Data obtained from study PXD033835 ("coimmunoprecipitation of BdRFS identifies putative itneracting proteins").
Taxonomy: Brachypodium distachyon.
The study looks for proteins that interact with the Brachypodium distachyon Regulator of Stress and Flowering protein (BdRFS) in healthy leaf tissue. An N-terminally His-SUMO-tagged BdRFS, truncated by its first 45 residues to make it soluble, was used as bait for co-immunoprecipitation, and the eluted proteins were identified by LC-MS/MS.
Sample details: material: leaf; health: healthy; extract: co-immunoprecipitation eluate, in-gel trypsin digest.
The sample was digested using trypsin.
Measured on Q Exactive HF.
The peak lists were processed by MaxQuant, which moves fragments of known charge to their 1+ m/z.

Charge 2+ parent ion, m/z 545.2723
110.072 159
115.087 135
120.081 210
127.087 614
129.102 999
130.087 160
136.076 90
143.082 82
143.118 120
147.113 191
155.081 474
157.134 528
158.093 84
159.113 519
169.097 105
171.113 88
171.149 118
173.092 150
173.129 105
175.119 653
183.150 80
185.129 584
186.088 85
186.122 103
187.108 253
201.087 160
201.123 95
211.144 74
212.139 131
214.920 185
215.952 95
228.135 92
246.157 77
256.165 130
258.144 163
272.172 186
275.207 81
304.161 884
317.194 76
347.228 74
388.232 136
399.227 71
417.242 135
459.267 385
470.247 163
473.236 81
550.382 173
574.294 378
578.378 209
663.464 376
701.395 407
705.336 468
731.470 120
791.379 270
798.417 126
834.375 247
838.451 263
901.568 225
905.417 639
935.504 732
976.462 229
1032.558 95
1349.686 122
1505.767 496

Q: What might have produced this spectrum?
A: LAAEMDAAAAR (almost certain)

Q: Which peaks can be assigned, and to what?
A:
157.13	a2
158.09	y1-NH3
175.12	y1
185.13	b2
246.16	y2
256.17	b3
317.19	y3
388.23	y4
459.27	y5
574.29	y6
705.34	y7
834.38	y8
905.42	y9
976.46	y10

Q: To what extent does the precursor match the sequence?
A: The expected m/z is 545.2715, making the error +1.5 ppm.